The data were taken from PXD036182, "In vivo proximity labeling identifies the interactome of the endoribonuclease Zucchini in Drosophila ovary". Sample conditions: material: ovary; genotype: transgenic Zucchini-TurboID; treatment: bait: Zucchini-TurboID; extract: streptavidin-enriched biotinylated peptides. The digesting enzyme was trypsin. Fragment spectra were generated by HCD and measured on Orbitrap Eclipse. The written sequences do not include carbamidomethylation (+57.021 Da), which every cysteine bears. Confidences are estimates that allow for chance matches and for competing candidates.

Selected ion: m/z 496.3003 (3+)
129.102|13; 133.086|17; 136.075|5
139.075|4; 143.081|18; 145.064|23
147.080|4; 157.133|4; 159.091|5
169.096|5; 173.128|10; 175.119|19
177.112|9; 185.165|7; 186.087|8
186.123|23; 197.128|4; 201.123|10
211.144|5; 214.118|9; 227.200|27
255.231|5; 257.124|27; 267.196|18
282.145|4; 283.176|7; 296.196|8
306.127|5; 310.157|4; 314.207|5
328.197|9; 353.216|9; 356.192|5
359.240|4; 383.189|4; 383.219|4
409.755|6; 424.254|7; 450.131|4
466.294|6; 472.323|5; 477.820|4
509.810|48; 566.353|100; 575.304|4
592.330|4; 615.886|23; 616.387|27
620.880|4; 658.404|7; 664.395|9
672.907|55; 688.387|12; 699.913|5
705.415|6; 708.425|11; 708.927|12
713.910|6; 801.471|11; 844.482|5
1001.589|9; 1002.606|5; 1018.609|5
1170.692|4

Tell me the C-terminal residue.
Arginine [R].

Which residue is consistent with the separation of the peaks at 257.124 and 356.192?
The step is 99.068; valine (V) has residue mass 99.068 and matches it.

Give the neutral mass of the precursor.
1485.879 Da, i.e. (m/z − 1.00728) × 3.

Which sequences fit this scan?
AANVISLLLNFRR
Conf.: secure, 99%

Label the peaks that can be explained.
y9++ = 566.353; y11++ = 672.907; y8++ = 509.810; b3 = 257.124; y10++ isotope = 616.387; internal NV-CO = 186.123; y10++ = 615.886; y1 = 175.119; b2 = 143.081; y12++ isotope = 708.927; y5-NH3 = 688.387; y12++ = 708.425; y6-NH3 = 801.471; internal IS = 201.123; internal IS-CO = 173.128; y8-NH3 = 1001.589; y11-NH3++ = 664.395; a4 = 328.197; internal NV = 214.118; internal ISL-H2O = 296.196; internal AN = 186.087; y7++ = 466.294; y6++ = 409.755; y5 = 705.415; y8 = 1018.609; y12-NH3++ = 699.913; internal ISL = 314.207; b4 = 356.192; y4-NH3 = 575.304; y4 = 592.330